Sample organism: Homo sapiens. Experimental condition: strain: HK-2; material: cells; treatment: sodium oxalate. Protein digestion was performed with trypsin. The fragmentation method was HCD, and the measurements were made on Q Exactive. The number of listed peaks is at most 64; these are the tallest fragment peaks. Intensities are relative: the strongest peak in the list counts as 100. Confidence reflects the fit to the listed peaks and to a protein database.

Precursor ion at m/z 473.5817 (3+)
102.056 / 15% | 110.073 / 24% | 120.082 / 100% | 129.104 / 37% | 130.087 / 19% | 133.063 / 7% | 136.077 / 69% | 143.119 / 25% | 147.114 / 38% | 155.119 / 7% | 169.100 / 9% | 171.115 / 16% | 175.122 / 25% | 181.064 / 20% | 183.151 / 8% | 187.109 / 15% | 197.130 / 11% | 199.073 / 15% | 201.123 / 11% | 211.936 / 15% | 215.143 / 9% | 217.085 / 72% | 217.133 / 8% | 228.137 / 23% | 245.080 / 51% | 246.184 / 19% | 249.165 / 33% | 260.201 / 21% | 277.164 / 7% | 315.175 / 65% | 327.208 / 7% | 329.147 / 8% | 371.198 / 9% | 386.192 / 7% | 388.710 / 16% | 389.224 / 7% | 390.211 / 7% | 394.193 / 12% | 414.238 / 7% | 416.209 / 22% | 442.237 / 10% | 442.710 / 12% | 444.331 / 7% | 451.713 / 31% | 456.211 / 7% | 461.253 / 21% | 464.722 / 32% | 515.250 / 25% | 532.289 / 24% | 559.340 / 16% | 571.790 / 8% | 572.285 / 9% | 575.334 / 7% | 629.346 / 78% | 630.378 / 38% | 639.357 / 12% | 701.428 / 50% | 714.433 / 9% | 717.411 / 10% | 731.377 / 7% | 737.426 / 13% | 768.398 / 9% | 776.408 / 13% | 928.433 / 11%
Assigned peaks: 102.056 is imm(E) | 110.073 is imm(H) | 136.077 is imm(Y) | 175.122 is y1 | 249.165 is a2 | 456.211 is y7-17^2 | 464.722 is y7^2 | 515.250 is y8^2 | 571.790 is y9^2 | 639.357 is y5 | 768.398 is y6 | 928.433 is y7
Ranking:
1. YILTC(cam)EHDVLR (0.85)
Mods: carbamidomethylation on C5
Formula: C62H99N17O19S
Calculated mass: 1417.7024 Da
Precursor error: +14.7 ppm
Protein: Neutral cholesterol ester hydrolase 1 (NCEH1, Q6PIU2)
Position in protein: 341-351
Species: Homo sapiens
Peptide ends: one end was not made by the enzyme